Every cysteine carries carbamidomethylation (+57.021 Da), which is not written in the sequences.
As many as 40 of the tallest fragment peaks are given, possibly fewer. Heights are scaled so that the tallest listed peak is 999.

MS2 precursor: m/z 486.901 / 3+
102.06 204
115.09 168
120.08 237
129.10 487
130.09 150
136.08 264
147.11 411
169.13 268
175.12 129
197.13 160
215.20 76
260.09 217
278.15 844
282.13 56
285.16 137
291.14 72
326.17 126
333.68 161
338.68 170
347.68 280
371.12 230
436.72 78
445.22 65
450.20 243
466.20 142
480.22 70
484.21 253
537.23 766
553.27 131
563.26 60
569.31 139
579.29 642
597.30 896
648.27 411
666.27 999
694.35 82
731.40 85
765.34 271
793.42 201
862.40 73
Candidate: SGTHTLPVESGDMK
Posterior probability: 99%
Monoisotopic mass: 1457.6820 Da
Share of listed intensity explained: 78%
Cleavages seen: 8 of 13
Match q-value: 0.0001
Source protein: Pregnancy zone protein (PZP, P20742)
Residues: 504-517
Protein's organism: Homo sapiens
Assigned peaks: 102.06 -> imm(E) | 129.10 -> y1-H2O | 130.09 -> y1-NH3 | 147.11 -> y1 | 169.13 -> int. PV-CO | 197.13 -> int. PV | 260.09 -> int. SGD | 278.15 -> y2 | 326.17 -> int. PVE | 338.68 -> b7-H2O++ | 347.68 -> b7++ | 450.20 -> y4 | 466.20 -> b5-H2O | 484.21 -> b5 | 537.23 -> y5 | 569.31 -> a6 | 579.29 -> b6-H2O | 597.30 -> b6 | 648.27 -> y6-H2O | 666.27 -> y6 | 694.35 -> b7 | 793.42 -> b8 | 862.40 -> y8

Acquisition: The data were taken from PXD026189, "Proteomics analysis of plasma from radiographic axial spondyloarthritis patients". This sample is of Homo sapiens origin. The sample: material: depleted plasma; time: baseline; treatment: none (pre-treatment); clinical group: axial spondyloarthritis, responder. Proteolysis: trypsin. Acquisition instrument: Q Exactive HF.